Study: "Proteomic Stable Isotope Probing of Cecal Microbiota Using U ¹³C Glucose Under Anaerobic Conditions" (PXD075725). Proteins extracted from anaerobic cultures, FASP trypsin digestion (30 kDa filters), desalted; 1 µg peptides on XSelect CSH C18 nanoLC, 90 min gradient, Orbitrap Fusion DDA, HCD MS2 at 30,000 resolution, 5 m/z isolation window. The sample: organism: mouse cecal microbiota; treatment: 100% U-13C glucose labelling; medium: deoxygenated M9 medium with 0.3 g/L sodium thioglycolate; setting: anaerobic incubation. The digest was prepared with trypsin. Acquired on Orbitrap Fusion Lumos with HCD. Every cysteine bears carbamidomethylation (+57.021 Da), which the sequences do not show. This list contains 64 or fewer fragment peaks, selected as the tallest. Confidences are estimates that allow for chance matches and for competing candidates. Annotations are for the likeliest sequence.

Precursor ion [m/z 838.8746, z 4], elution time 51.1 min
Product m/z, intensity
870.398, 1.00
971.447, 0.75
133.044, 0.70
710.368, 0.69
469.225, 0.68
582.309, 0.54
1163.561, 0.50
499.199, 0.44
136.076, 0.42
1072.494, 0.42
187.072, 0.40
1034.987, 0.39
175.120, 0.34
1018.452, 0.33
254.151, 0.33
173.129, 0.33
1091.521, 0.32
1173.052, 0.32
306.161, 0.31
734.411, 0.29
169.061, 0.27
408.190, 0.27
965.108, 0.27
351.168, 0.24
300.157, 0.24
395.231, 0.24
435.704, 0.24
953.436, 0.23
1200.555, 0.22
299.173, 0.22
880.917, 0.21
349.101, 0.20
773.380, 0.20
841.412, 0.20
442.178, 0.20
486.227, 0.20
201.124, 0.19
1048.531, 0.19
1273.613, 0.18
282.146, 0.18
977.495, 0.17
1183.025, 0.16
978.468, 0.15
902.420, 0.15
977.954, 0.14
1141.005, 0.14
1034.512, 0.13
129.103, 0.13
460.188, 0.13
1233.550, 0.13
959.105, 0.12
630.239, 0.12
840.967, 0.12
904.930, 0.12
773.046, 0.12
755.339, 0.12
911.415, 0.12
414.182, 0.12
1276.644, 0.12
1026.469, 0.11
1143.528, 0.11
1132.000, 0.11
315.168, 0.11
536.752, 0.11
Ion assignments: 175.120 -> y1 +R, 306.161 -> y2 +M, 469.225 -> y3 +Y, 582.309 -> y4 +L, 710.368 -> y5 +Q, 870.398 -> y6 +C, 435.704 -> y6^2, 971.447 -> y7 +T, 486.227 -> y7^2, 1072.494 -> y8 +T, 536.752 -> y8^2, 1143.528 -> y9 +A, 1200.555 -> y10 +G, 880.917 -> y16^2, 977.954 -> y18^2 +GH, 1034.987 -> y19^2 +N, 1091.521 -> y20^2 +I, 1173.052 -> y21^2 +Y, 902.420 -> y24^3 +CSL, 965.108 -> y26^3 +GM, 1018.452 -> y27^3 +C, 187.072 -> b2 +EG, 300.157 -> b3 +I, 460.188 -> b4 +C, 1141.005 -> b22^2, 953.436 -> y7-H2O, 1026.469 -> y19-NH3^2, 169.061 -> b2-H2O, 282.146 -> b3-H2O, 442.178 -> b4-H2O, 499.199 -> b5-H2O, 630.239 -> b6-H2O, 1132.000 -> b22-H2O^2, 1183.025 -> b23-NH3^2, 1233.550 -> b24-NH3^2, 349.101 -> int(CGM), 133.044 -> Imm-C(cam), 136.076 -> Imm-Y
Ranking:
#1 EGICGMCSLYINGHPHGPATGATTCQLYMR, probability 0.95
Precursor mass error: -0.7 ppm
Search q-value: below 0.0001
Measured neutral mass: 3351.469 Da
Order taken from the database: E1-G2, G5-M6, C7-L9, G13-H14, P15-T20
Looks chimeric with: SLNSLDADQPEITFK (2+, m/z 839.42): 201.124 -> b2, 315.168 -> b3, 395.231 -> y3, 734.411 -> y6, 977.495 -> y8, 1048.531 -> y9, 1163.561 -> y10, 1276.644 -> y11